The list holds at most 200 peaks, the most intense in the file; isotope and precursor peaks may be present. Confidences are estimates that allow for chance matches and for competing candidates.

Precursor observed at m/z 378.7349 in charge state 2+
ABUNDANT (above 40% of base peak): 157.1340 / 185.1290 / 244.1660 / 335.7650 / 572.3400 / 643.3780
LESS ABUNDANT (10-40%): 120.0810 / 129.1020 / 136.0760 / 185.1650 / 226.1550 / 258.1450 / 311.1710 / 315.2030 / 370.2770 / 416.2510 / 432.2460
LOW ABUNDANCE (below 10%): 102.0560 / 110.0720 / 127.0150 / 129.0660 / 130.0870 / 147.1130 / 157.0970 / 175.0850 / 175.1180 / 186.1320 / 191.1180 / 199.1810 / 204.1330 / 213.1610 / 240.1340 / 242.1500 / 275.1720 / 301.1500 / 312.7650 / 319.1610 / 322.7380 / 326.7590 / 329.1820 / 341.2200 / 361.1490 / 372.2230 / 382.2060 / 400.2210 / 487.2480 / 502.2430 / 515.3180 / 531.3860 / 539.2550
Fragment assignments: 147.1130 (y1 +K), 244.1660 (y2 +P), 315.2030 (y3 +A), 416.2510 (y4 +T), 515.3180 (y5 +V), 572.3400 (y6 +G), 643.3780 (y7 +A), 185.1290 (b2 +IA), 242.1500 (b3 +G), 341.2200 (b4 +V), 129.1020 (y1-H2O), 130.0870 (y1-NH3), 226.1550 (y2-H2O), 157.1340 (a2), 129.0660 (int. AG), 157.0970 (int. GV), 240.1340 (int. GVT-H2O), 258.1450 (int. GVT), 329.1820 (int. AGVT), 186.1320 (b2 isotope)
Interpretation: IAGVTAPK (99%)
Modifications: none
Theoretical neutral mass: 755.4541 Da
Cleavages seen: 7 of 7
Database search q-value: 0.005
Order not shown by the fragments: none

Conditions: The sample was digested using trypsin. The instrument used was Q Exactive.